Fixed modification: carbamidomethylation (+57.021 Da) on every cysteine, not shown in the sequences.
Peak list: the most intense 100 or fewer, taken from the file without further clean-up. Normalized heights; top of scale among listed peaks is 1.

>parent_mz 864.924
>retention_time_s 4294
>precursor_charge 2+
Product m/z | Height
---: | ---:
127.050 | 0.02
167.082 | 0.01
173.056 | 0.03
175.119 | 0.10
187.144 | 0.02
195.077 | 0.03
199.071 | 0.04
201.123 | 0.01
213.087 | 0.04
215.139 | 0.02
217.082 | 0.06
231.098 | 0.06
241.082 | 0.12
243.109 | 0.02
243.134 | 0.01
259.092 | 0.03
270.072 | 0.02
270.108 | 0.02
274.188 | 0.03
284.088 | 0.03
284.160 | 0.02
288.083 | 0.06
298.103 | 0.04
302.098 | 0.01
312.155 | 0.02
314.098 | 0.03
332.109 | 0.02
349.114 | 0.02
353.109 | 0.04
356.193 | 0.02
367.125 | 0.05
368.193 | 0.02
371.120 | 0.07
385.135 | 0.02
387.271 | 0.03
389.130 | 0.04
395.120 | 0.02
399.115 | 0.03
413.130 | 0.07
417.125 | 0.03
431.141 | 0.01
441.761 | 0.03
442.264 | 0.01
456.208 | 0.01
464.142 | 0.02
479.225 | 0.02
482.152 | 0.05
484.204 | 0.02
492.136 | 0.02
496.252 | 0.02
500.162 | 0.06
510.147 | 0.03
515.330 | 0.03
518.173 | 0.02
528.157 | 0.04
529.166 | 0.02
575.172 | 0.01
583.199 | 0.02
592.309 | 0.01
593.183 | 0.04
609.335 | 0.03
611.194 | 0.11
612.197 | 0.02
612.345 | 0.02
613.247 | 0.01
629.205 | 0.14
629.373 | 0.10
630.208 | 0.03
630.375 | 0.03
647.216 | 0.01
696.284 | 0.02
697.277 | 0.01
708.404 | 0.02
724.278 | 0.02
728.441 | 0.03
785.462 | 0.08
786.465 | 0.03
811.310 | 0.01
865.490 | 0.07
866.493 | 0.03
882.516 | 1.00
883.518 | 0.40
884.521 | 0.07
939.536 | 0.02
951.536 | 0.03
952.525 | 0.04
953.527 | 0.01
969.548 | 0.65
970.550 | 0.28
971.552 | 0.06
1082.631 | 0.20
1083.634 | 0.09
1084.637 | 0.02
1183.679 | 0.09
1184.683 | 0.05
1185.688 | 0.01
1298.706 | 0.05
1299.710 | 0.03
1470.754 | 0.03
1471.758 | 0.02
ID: EEGDDTLSPGVNQLVR - confident
Theoretical neutral mass: 1727.8326 Da; Cleavages seen: 13 of 15; From protein: DNA-directed RNA polymerase subunit beta (rpoB, Q932F8); Precursor neutral mass: 1727.833 Da; Stretches of unproven order: G3-D4
Labelled peaks: y8 882.516 | y9 969.548 | y8 isotope 883.518 | y9 isotope 970.550 | y10 1082.631 | b6-18 629.205 | b2-18 241.082 | y5 629.373 | y1 175.119 | y10 isotope 1083.634 | y11 1183.679 | y7 785.462 | b4-18 413.130 | y8 2nd isotope 884.521 | DT internal 217.082 | a2 231.098 | GDD internal 288.083 | y9 2nd isotope 971.552 | y12 1298.706 | y11 isotope 1184.683 | b5-18 528.157 | GDDT internal 389.130 | y9-17 952.525 | DT-18 internal 199.071 | b3-18 298.103 | y2 274.188 | b2 259.092 | y4 515.330 | y14 1470.754 | y9-18 951.536 | y3 387.271 | GD internal 173.056 | EGDD internal 417.125 | DDT-18 internal 314.098 | b6-18 isotope 630.208 | y7 isotope 786.465 | EGD-18 internal 284.088 | y8(2+) 441.761 | PGVNQL internal 609.335 | y6 728.441 | y5 isotope 630.375 | y12 isotope 1299.710 | y14 isotope 1471.758 | PGVNQ internal 496.252 | TL internal 215.139 | y10 2nd isotope 1084.637 | DDT internal 332.109 | NQL internal 356.193 | PGVN internal 368.193 | y5-17 612.345 | NQ internal 243.109 | TL-28 internal 187.144 | LS internal 201.123 | y9-17 isotope 953.527 | b6 647.216 | b4 431.141 | EGD internal 302.098 | y11 2nd isotope 1185.688 | y8(2+) isotope 442.264

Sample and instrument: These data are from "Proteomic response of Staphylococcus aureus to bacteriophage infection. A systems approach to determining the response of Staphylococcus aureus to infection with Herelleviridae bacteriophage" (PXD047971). The sample analysed here came from Staphylococcus aureus. The sample: strain: SA191REV (sequence type 239); material: cells; medium: LB. Cleaved with trypsin. The instrument used was Q Exactive HF.